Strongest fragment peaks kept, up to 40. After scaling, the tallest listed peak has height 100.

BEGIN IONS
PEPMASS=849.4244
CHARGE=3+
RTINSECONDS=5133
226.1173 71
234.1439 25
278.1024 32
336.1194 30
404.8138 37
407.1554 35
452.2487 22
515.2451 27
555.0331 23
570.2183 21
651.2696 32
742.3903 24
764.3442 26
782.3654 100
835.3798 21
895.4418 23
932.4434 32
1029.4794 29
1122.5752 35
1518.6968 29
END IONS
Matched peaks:
234.1439: y2
452.2487: y4
782.3654: y7
895.4418: y8
1122.5752: y10
336.1194: b3
407.1554: b4
570.2183: b5
226.1173: int(PQ)
742.3903: int(PQFQQL)
Best hit: DGYAYLPQFQQLNLLSNEFASK [strong]
PTMs: none | Theoretical neutral mass: 2545.2489 Da | Precursor error: +1.0 ppm | Backbone bonds with an ion: 8 of 21 | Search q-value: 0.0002 | Protein: DNA primase large subunit (PRI2, P20457) | Protein positions: 245-266 | Organism: Saccharomyces cerevisiae | Measured neutral mass: 2545.251 Da | Order not fixed by the main ion series: D1-Y3, L6-L12, N13-L14, S16-E18, F19-A20, S21-K22

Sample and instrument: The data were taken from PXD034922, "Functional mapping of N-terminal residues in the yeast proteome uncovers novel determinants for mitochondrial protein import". Taxon: Saccharomyces cerevisiae. Recorded for this sample: strain: BY4741; material: cells; genotype: MAK3-protein A tagged; treatment: bait Mak3p (NatC); extract: IgG affinity purification of translating ribosomes (sel-TRAP). Proteins were subjected to digestion with trypsin. The instrument was Q Exactive, and the fragmentation method was HCD.